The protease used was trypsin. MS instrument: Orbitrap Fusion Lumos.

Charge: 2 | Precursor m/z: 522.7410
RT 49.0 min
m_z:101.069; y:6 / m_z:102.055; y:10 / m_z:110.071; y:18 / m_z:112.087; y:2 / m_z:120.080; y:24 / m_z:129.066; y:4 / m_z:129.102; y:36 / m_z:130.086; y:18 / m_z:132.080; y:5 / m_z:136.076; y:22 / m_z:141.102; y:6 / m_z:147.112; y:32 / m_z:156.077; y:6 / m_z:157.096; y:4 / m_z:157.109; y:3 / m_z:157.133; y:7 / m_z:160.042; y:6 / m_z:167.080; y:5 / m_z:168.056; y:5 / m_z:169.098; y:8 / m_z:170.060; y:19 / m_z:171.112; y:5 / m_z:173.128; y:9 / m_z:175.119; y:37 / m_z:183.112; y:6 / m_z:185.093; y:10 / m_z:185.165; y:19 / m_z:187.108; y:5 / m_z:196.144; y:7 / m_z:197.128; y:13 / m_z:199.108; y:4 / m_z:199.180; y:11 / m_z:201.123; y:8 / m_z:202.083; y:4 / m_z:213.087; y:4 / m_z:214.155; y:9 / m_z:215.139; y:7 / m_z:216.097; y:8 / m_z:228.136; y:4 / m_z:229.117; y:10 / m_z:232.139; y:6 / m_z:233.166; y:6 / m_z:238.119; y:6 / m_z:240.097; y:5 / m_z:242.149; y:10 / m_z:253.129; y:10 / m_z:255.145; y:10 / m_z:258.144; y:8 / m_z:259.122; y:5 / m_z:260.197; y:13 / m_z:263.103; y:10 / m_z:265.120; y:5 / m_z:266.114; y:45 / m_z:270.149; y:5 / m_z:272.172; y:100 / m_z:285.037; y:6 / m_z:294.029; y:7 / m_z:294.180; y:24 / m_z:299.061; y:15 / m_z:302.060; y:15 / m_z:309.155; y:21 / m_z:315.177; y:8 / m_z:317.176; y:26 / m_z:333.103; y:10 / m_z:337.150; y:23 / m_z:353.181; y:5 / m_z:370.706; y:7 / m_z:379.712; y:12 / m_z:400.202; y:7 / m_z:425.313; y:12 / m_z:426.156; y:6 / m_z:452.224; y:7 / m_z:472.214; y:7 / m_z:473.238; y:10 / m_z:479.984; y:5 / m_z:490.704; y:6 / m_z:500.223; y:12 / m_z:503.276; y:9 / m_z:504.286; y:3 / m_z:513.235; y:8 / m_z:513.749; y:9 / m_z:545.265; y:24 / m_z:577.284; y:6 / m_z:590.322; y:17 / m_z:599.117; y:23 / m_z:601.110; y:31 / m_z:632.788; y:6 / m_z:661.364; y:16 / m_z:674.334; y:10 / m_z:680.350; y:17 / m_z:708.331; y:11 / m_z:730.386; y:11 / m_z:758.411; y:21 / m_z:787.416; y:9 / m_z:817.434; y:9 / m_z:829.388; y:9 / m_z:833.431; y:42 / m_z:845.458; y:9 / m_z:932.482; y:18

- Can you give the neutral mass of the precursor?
  1043.467 Da, calculated as (m/z − 1.00728) × 2.

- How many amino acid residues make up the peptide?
  The peptide has 10 residues.

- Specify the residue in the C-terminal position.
  Arginine, symbol R.

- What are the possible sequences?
  (-17.03)-QGPAYASDPR
Assignment confidence: 0.98

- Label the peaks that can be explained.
  m/z 175.119: y1
m/z 272.172: y2
m/z 545.265: y5
m/z 708.331: y6
m/z 266.114: b3
m/z 337.150: b4
m/z 157.109: y1-H2O
m/z 255.145: y2-NH3
m/z 238.119: a3
m/z 309.155: a4
m/z 112.087: R-NH3 immonium
m/z 136.076: Y immonium